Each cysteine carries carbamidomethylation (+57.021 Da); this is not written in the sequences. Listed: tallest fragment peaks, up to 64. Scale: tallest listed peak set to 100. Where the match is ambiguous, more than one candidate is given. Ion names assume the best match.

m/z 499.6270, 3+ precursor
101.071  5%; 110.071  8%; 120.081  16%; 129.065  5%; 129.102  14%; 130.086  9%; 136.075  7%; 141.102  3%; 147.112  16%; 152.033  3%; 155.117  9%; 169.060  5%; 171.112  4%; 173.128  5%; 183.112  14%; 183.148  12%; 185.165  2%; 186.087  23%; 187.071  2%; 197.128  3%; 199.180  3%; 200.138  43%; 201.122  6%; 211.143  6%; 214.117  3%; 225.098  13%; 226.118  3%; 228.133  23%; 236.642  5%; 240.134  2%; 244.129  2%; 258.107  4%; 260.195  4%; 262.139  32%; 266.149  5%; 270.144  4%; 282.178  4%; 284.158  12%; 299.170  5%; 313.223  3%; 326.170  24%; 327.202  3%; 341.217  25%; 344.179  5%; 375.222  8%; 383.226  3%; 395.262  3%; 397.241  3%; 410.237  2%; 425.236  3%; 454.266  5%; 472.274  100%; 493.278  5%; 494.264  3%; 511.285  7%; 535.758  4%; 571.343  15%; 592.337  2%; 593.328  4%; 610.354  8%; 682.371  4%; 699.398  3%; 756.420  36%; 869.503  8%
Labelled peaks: 147.112 is y1 +K, 262.139 is y2 +D, 375.222 is y3 +L, 472.274 is y4 +P, 236.642 is y4²⁺, 571.343 is y5 +V, 699.398 is y6 +Q, 756.420 is y7 +G, 869.503 is y8 +I, 228.133 is b2 +NL, 341.217 is b3 +L, 129.102 is y1-H2O, 130.086 is y1-NH3, 244.129 is y2-H2O, 454.266 is y4-H2O, 682.371 is y6-NH3, 410.237 is b4-H2O, 511.285 is b5-H2O, 610.354 is b6-H2O, 200.138 is a2, 313.223 is a3, 171.112 is internal IG, 173.128 is internal LS-CO, 183.112 is internal LS-H2O, 183.148 is internal PL-CO, 186.087 is internal GQ, 197.128 is internal VP, 201.122 is internal LS, 211.143 is internal PL, 299.170 is internal IGQ, 326.170 is internal PLD, 425.236 is internal VPLD, 101.071 is immonium Q
Possible identities:
1. NLLSTVIGQVPLDK, near certain, 99%
PTMs: none
Chemical formula: C67H117N17O21
Monoisotopic mass: 1495.8610 Da
Precursor mass error: -1.2 ppm
Bonds covered: 10 of 13
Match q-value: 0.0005
From protein: Clathrin heavy chain (DASC09_028670, A0AAV5QLW8)
Neutral mass: 1495.859 Da
Residues the ladder does not order: N1-L2, S4-V6

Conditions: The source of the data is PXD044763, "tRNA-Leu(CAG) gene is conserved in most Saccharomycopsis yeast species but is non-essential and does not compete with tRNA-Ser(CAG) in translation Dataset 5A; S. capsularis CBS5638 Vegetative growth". Species: Saccharomycopsis capsularis. Experimental condition: strain: CBS5638; material: cells; time: 3 days (vegetative growth); medium: YPD agar. Cleaved with trypsin. Instrument of acquisition: Q Exactive. Multiply charged fragments may be listed at their singly charged m/z, since the data were charge-deconvoluted.